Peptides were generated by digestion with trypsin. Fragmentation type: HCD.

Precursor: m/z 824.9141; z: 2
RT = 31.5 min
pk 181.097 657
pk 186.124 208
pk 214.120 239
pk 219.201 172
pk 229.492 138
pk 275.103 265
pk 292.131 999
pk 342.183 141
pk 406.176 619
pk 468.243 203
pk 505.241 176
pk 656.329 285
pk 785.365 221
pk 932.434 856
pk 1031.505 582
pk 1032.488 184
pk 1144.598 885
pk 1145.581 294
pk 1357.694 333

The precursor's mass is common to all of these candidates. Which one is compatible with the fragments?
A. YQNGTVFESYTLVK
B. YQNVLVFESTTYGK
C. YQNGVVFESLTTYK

B = YQNVLVFESTTYGK. A count of matched b and y ions gives 3 for A, 10 for B and 3 for C.

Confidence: very strong, 99%
What each peak is: 186.124 is y2-H2O; 214.120 is internal NV; 275.103 is b2-NH3; 292.131 is b2; 406.176 is b3; 468.243 is y4; 505.241 is b4; 656.329 is y6; 785.365 is y7; 932.434 is y8; 1031.505 is y9; 1144.598 is y10; 1357.694 is y12